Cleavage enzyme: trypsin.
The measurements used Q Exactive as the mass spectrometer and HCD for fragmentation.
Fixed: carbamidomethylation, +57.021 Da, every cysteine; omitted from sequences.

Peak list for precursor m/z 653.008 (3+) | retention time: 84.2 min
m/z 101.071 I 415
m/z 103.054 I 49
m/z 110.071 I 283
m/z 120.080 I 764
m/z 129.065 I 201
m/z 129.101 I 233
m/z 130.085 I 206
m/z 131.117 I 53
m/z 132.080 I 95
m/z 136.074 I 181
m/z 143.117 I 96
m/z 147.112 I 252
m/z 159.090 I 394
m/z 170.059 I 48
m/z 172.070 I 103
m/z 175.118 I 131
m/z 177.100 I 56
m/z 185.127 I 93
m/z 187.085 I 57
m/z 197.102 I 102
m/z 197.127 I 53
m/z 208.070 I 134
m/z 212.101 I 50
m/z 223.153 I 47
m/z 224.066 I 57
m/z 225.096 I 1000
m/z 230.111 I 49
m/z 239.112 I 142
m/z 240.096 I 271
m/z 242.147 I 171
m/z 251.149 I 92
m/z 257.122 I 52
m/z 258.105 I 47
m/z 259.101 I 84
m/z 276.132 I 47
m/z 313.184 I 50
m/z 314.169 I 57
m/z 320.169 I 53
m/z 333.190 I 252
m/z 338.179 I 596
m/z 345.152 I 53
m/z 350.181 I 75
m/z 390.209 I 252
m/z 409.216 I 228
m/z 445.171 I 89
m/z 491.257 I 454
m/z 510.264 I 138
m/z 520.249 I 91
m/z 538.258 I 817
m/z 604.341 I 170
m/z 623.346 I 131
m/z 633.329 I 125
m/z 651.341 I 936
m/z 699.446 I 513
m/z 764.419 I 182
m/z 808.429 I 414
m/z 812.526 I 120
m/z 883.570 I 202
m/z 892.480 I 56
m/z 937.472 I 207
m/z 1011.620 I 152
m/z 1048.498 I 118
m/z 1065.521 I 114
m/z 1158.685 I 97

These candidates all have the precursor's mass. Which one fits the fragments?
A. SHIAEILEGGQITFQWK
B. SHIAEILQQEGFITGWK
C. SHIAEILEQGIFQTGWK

Option B. The matched b and y ions number 8 for A, 15 for B and 10 for C.

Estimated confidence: 99%
Peak assignments: 101.071 (Imm-Q), 110.071 (Imm-H), 120.080 (Imm-F), 129.101 (y1-H2O), 130.085 (y1-NH3), 147.112 (y1), 159.090 (Imm-W), 185.127 (int(IA)), 197.102 (a2), 223.153 (int(HI-CO)), 225.096 (b2), 230.111 (int(QE-CO)), 240.096 (int(QE-H2O)), 242.147 (int(LQ)), 251.149 (int(HI)), 257.122 (int(QQ)), 258.105 (int(QE)), 314.169 (int(IAE)), 320.169 (b3-H2O), 333.190 (y2), 338.179 (b3), 345.152 (int(TGW)), 390.209 (y3), 409.216 (b4), 491.257 (y4), 510.264 (a5), 520.249 (b5-H2O), 538.258 (b5), 604.341 (y5), 623.346 (a6), 633.329 (b6-H2O), 651.341 (b6), 764.419 (b7), 808.429 (y7), 892.480 (b8), 937.472 (y8), 1048.498 (y9-NH3), 1065.521 (y9)